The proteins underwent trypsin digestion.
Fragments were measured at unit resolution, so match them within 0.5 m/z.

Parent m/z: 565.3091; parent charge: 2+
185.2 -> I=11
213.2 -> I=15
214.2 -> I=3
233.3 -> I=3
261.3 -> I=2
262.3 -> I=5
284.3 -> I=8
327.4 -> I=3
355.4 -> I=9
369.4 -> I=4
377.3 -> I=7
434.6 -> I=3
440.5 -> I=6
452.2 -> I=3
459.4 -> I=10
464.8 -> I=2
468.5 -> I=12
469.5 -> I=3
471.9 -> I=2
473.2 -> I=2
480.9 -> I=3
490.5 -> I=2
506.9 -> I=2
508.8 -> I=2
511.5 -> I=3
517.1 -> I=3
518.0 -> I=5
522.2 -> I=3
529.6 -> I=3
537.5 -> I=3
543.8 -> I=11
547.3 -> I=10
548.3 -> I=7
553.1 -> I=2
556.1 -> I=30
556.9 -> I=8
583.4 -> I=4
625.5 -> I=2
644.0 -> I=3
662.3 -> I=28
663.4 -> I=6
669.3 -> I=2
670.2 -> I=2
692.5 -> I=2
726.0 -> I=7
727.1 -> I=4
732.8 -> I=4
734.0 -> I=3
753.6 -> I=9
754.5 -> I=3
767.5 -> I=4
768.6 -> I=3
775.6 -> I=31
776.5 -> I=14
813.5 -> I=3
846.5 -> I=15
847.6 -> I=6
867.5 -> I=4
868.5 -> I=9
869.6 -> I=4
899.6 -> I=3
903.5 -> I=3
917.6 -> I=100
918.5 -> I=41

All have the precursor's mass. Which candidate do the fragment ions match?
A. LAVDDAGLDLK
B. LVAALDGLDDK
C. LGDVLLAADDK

Select B (LVAALDGLDDK).

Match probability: 0.99
Peak annotations: 262.3 is y2+, 377.3 is y3+, 490.5 is y4+, 547.3 is y5+, 662.3 is y6+, 775.6 is y7+, 846.5 is y8+, 917.6 is y9+, 459.4 is y9++, 213.2 is b2+, 284.3 is b3+, 355.4 is b4+, 468.5 is b5+, 583.4 is b6+, 753.6 is b8+, 868.5 is b9+, 899.6 is y9-H2O+, 185.2 is a2+, 327.4 is a4+, 469.5 is b5+ iso1, 663.4 is y6+ iso1, 754.5 is b8+ iso1, 776.5 is y7+ iso1, 847.6 is y8+ iso1, 869.6 is b9+ iso1, 918.5 is y9+ iso1